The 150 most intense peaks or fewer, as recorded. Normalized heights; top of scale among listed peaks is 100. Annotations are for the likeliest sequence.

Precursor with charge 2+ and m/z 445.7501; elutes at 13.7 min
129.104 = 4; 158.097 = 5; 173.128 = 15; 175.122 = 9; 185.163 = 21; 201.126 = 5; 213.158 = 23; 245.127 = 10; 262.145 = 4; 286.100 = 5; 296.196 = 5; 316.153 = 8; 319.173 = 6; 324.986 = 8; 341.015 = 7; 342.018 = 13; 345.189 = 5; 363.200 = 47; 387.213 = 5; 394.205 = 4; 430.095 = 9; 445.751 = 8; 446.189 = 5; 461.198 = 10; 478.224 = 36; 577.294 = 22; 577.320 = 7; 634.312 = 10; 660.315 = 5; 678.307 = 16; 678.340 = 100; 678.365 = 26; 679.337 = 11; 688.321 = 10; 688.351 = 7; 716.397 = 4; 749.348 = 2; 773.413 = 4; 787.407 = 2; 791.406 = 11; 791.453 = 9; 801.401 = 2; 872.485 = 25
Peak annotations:
175.122  y1
185.163  a2
213.158  b2
245.127  y2-NH3
296.196  b3-H2O
345.189  y3-H2O
363.200  y3
387.213  y7-H2O^2+
445.751  p^2+
461.198  y4-NH3
478.224  y4
577.294  y5
678.340  y6
773.413  y7-H2O
Putative peptide: VLTVDTSR (confident)
Elemental formula: C37H67N11O14; Matched intensity: 56%; Bond coverage: 5 of 7; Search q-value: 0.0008; Precursor neutral mass: 889.486 Da; Order taken from the database: V1-L2, T6-S7

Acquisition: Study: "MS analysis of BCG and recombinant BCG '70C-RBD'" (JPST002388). Sample details: organism: Mycobacterium bovis BCG; medium: Sauton medium; extract: SDS-PAGE gel band, in-gel trypsin digest. Digestion protease: trypsin. Instrument | TripleTOF 5600.